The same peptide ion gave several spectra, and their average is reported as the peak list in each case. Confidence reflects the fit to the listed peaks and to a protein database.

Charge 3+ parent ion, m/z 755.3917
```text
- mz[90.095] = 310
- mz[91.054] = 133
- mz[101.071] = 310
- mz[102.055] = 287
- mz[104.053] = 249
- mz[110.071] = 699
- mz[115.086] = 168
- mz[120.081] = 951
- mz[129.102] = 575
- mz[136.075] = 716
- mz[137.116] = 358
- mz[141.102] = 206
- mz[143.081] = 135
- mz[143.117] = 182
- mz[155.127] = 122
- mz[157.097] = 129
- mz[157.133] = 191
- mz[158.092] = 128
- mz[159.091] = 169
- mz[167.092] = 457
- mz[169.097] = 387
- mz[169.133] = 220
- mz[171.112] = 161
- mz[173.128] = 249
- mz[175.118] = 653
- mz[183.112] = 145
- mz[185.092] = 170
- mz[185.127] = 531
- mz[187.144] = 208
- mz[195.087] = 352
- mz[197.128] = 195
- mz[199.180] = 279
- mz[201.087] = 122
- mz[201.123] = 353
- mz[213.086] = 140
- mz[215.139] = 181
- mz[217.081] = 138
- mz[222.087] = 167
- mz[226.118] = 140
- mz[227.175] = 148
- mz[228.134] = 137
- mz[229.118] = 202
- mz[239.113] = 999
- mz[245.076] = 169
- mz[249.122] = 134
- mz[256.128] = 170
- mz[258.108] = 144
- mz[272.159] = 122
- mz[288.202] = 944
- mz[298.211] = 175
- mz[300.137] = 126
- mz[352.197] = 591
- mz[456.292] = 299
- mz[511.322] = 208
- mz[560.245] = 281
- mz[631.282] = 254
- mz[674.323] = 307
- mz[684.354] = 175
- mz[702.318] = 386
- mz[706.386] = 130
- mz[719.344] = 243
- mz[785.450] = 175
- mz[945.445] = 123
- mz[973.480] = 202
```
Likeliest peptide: THLVSPAMAAAAAVTGH(+57.02)FADIR - more likely than not; alternatively THLVSPAMAAAAAVTGHFAD(+57.02)IR - less likely; alternatively THLVSPAM(+57.02)AAAAAVTGHFADIR - less likely
Localization is not certain.
Protein: 3-isopropylmalate dehydratase large subunit (leuC, P0A6A6)
Residues: 442-463
Explained peaks, assuming the first:
- 239.113: b2
- 120.081: imm(F)
- 288.202: y2
- 110.071: imm(H)
- 175.118: y1
- 352.197: b3
- 104.053: imm(M)
- 973.480: y8
- 256.128: int SPA
- 706.386: b7
- 158.092: y1-NH3
- 300.137: int PAM
- 272.159: int AVT

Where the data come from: The sample analysed here came from Escherichia coli. Fragmentation type: HCD.